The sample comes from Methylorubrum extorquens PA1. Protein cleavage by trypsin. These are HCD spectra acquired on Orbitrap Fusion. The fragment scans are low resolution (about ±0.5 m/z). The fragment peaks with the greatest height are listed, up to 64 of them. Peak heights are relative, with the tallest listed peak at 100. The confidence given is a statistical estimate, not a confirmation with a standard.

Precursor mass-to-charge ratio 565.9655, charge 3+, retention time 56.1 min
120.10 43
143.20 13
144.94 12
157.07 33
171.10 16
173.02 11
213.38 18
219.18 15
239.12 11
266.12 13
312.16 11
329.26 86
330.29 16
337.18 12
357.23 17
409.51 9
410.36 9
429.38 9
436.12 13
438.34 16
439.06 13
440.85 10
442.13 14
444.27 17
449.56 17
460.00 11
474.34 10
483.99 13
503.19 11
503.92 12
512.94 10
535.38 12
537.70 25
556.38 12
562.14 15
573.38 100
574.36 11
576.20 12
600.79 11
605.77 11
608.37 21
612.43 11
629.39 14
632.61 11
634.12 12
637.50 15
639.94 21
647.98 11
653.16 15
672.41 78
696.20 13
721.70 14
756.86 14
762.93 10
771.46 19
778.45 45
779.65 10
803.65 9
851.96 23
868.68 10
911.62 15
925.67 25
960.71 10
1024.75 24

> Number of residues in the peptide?
Peptide length = 16 residues.

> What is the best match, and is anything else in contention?
ATHQVALGFVVEDGPR - secure

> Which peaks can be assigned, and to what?
329.26 -> y3; 444.27 -> y4; 573.38 -> y5; 672.41 -> y6; 771.46 -> y7; 460.00 -> y8^2+; 438.34 -> b4; 608.37 -> b6; 778.45 -> b8; 512.94 -> b10^2+; 157.07 -> y1-18; 120.10 -> immonium F; 574.36 -> y5 iso1; 779.65 -> b8 iso1

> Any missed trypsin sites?
There are none.

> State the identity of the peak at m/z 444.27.
Peak at m/z 444.27, assigned y4: the last 4 residues (DGPR), charge 1+.